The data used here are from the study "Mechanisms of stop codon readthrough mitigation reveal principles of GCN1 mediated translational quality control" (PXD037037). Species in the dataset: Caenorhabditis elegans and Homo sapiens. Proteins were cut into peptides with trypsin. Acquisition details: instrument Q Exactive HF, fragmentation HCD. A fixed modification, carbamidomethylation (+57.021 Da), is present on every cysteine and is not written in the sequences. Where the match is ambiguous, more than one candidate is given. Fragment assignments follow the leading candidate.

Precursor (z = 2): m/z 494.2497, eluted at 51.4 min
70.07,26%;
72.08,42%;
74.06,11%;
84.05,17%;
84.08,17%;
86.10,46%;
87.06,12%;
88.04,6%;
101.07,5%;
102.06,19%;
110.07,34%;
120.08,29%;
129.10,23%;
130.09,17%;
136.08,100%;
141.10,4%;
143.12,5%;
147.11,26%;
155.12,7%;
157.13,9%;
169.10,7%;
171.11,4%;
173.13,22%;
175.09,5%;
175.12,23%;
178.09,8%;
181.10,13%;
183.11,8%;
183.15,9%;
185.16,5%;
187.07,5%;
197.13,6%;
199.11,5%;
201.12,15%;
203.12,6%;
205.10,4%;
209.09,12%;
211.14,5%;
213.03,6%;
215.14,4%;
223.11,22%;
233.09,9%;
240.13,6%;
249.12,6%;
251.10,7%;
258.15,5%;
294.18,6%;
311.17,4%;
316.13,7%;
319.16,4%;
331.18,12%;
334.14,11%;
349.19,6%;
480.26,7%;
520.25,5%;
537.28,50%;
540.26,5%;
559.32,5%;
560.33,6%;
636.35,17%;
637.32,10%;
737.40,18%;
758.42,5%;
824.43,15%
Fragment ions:
175.12 y(1)
480.26 y(4)
537.28 y(5)
636.35 y(6)
737.40 y(7)
824.43 y(8)
251.10 b(2)
520.25 y(5)-NH3
233.09 b(2)-H2O
334.14 b(3)-H2O
223.11 a(2)
173.13 TV-CO internal
183.11 TV-H2O internal
201.12 TV internal
240.13 TVG-H2O internal
258.15 TVG internal
72.08 immonium V
74.06 immonium T
120.08 immonium F
136.08 immonium Y
Possible sequences:
1. YSTVGSFAR [secure, 99%]
Mods: none
Formula: C44H66N12O14
Mass error: +2.7 ppm
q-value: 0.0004
Species: Caenorhabditis elegans